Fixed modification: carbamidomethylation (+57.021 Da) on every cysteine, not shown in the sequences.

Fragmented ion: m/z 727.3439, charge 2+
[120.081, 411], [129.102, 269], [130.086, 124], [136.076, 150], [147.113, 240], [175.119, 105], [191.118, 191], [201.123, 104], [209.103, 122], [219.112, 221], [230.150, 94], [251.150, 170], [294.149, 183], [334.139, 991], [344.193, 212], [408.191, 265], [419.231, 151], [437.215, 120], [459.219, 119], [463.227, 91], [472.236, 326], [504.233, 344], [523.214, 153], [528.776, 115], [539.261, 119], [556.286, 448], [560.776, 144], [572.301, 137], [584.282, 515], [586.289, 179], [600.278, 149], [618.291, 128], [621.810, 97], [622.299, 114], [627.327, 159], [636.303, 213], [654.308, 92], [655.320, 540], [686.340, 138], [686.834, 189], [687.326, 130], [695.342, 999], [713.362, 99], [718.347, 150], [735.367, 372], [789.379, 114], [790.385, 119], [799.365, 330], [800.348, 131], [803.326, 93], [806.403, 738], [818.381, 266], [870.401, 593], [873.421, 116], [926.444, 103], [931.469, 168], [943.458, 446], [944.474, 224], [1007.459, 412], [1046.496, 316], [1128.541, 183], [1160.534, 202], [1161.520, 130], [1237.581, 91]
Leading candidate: FADLHAYLDNM(+15.99)K (99%)
Mods: oxidation on M11
Molecular formula: C65H96N16O20S
Calculated monoisotopic mass: 1452.6708 Da
Share of listed intensity explained: 81%
Cleavages seen: 10 of 11
Protein: Tyrosine--tRNA ligase, cytoplasmic (YARS1, P54577)
Residues: 73-84
Protein's organism: Homo sapiens
Order not fixed by the main ion series: F1-A2
Marked peaks:
- 120.081: imm(F)
- 129.102: y1-H2O
- 130.086: y1-NH3
- 136.076: imm(Y)
- 147.113: y1
- 191.118: a2
- 209.103: internal HA
- 219.112: b2
- 230.150: y2-CH4SO
- 251.150: internal LH
- 294.149: y2
- 334.139: b3
- 344.193: y3-CH4SO
- 408.191: y3
- 437.215: internal ADLH
- 459.219: y4-CH4SO
- 472.236: y8-CH4SO²⁺
- 504.233: y8²⁺
- 523.214: y4
- 528.776: y9-CH4SO²⁺
- 556.286: a5
- 560.776: y9²⁺
- 572.301: y5-CH4SO
- 584.282: b5
- 586.289: y10-CH4SO²⁺
- 618.291: y10²⁺
- 627.327: a6
- 636.303: y5
- 655.320: b6
- 695.342: p-CH4SO²⁺
- 735.367: y6-CH4SO
- 790.385: a7
- 799.365: y6
- 806.403: y7-CH4SO
- 818.381: b7
- 870.401: y7
- 931.469: b8
- 943.458: y8-CH4SO
- 1007.459: y8
- 1046.496: b9
- 1160.534: b10

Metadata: Organism(s): Homo sapiens. Peptide fragmentation: HCD.